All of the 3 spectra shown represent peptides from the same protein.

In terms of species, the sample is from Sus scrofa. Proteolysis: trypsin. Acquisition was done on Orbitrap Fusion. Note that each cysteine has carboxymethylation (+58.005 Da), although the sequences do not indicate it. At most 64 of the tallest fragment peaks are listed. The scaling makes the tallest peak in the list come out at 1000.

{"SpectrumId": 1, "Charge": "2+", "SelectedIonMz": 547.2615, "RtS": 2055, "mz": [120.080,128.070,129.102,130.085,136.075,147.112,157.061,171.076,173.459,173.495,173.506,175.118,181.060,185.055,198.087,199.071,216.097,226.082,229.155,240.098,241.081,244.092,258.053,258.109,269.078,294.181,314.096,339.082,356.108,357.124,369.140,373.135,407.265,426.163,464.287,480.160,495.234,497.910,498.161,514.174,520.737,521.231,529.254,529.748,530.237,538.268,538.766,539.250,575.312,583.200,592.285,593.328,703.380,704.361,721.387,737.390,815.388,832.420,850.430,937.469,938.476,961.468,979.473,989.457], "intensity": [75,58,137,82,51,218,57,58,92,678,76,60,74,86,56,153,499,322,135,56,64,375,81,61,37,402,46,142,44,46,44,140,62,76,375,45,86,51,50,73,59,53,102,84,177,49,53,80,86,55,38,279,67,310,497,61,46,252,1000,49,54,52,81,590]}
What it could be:
1. NEEQEGLFK	near certain
Annotation: imm(F) at 120.080; y1-H2O at 129.102; y1-NH3 at 130.085; y1 at 147.112; a2 at 216.097; b2-H2O at 226.082; int(EQ-H2O) at 240.098; b2 at 244.092; int(EQ) at 258.109; y2 at 294.181; b3-NH3 at 356.108; b3 at 373.135; y3 at 407.265; y4 at 464.287; y5-H2O at 575.312; y5 at 593.328; y6-H2O at 703.380; y6-NH3 at 704.361; y6 at 721.387; y7-H2O at 832.420; y7 at 850.430; y8-H2O at 961.468; y8 at 979.473

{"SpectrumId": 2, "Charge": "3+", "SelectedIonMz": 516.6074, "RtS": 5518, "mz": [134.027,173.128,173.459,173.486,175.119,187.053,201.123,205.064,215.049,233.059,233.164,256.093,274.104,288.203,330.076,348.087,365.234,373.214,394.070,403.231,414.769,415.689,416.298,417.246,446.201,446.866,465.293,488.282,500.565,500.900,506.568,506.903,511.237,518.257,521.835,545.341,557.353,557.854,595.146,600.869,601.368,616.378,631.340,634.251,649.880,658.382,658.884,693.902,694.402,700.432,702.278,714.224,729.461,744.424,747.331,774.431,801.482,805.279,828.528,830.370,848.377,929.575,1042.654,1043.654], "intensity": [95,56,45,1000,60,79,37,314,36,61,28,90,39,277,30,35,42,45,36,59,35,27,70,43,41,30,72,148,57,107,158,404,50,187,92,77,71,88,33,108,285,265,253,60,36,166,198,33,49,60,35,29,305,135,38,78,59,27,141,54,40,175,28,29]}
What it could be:
1. CADSALTVLAELRK	near certain
Annotation: a1 at 134.027; a2 at 205.064; b2-H2O at 215.049; b2 at 233.059; int(ADS-H2O) at 256.093; int(ADS) at 274.104; b3-H2O at 330.076; b3 at 348.087; y6 2+ at 365.234; y7 2+ at 414.769; y3 at 416.298; y8 2+ at 465.293; y9 2+ at 521.835; y4 at 545.341; y10 2+ at 557.353; y10 2+ isotope at 557.854; y11 2+ at 600.869; y5 at 616.378; y12 2+ at 658.382; y12 2+ isotope at 658.884; y13 2+ at 693.902; y13 2+ isotope at 694.402; b7-H2O at 702.278; y6 at 729.461; y7 at 828.528; y8 at 929.575; y9 at 1042.654; y9 isotope at 1043.654

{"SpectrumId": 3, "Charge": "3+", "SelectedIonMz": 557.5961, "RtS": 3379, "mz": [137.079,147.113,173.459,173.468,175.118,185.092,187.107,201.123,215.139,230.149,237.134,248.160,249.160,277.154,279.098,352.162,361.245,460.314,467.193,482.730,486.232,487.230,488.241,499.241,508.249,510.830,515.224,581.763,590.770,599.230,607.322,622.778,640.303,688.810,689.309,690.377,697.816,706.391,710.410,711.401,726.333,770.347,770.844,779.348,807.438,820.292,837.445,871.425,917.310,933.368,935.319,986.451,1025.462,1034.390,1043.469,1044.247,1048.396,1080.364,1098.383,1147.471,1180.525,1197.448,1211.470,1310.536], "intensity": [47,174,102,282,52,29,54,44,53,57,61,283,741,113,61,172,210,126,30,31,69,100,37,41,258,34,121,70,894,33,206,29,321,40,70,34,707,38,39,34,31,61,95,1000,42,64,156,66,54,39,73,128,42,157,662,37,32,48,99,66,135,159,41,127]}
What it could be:
1. LYDVHGDCSYVLTK	near certain
Annotation: y1 at 147.113; int(LT) at 215.139; y2-H2O at 230.149; int(VH) at 237.134; y2 at 248.160; a2 at 249.160; b2 at 277.154; int(YD) at 279.098; int(DVH) at 352.162; y3 at 361.245; y4 at 460.314; int(YDVH) at 515.224; y10-H2O 2+ at 581.763; y10 2+ at 590.770; y11 2+ at 640.303; y12-H2O 2+ at 688.810; y12-NH3 2+ at 689.309; y12 2+ at 697.816; y6 at 710.410; y13-H2O 2+ at 770.347; y13-H2O 2+ isotope at 770.844; y13 2+ at 779.348; y7 at 871.425; y8 at 986.451; y9-H2O at 1025.462; y9 at 1043.469; b9 at 1048.396; y10 at 1180.525; b10 at 1211.470; b11 at 1310.536

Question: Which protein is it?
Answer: Mucin 5B, oligomeric mucus/gel-forming (MUC5B, A0A8W4FBP7).